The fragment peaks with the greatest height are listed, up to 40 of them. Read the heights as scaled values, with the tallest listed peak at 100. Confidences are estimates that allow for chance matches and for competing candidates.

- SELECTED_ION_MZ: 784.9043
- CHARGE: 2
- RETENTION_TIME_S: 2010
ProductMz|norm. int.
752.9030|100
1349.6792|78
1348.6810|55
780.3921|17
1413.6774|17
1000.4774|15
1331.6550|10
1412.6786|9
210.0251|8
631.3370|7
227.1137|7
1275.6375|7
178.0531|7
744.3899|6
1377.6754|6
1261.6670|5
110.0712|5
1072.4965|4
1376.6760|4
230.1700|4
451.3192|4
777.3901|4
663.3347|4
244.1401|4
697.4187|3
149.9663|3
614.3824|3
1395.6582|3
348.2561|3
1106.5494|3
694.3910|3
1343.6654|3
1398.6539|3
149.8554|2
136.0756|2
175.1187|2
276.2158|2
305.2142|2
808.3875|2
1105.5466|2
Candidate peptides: {"SRPGLC[Carbamidomethyl]HM[Oxidation]YK[TMTpro]": 0.75, "none of these": 0.25}
What each peak is: 752.9030 (precursor-CH4SO++), 780.3921 (a7), 631.3370 (y8-CH4SO++), 227.1137 (b2-NH3), 744.3899 (y3-NH3), 1261.6670 (y8-CH4SO), 110.0712 (imm(H)), 451.3192 (y1), 663.3347 (y8++), 244.1401 (b2), 697.4187 (y3-CH4SO), 614.3824 (y2), 136.0756 (imm(Y)), 305.2142 (intact tag), 808.3875 (b7)

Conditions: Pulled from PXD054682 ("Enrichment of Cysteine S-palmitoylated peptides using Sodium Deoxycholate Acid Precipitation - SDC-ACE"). Organisms in this study: Acyrthosiphon pisum and Mus musculus. Sample conditions: material: tissue membrane protein fraction (pooled TMT mix of six tissues); tmt channels: kidney, heart, brain, liver, brown adipose tissue, white adipose tissue (2 replicates each), tissue mixture; extract: SDC-ACE enriched de-palmitoylated peptides; method: TMTpro labelling, high pH RP fractionation, Orbitrap Exploris 480, HCD; fraction: high pH fraction 04. The protease here was trypsin. Fragment ions were generated by HCD.